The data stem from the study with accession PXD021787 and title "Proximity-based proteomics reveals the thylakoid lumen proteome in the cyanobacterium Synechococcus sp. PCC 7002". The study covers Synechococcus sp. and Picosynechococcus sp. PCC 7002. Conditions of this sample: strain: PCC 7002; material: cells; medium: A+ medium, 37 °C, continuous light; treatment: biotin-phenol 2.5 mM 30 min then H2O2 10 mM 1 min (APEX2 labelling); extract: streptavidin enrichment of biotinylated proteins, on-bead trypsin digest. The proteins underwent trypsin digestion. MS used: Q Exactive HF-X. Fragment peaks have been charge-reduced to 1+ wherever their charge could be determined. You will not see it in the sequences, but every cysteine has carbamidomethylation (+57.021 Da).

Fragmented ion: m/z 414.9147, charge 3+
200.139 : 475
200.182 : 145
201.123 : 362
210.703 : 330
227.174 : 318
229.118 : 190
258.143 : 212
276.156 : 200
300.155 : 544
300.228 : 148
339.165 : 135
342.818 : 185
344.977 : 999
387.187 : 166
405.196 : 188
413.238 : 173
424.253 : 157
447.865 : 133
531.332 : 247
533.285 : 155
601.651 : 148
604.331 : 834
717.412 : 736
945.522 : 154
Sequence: LLADIIAKEEK
Certainty: 99%
Molecular formula: C56H99N13O18; Calculated mass: 1241.7231 Da; Mass error: -0.7 ppm; Share of listed intensity explained: 64%; Bond coverage: 8 of 10; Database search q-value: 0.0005; From protein: Alanine--tRNA ligase (alaS, B1XP68); Residues: 371-381; Precursor neutral mass: 1241.722 Da
Ions assigned: AK internal = 200.14; DI-CO internal = 201.12; b2 = 227.17; DI internal = 229.12; y2-H2O = 258.14; y2 = 276.16; LAD internal = 300.16; y3-H2O = 387.19; y3 = 405.20; b4 = 413.24; y4 = 533.29; y5 = 604.33; y6 = 717.41; y8 = 945.52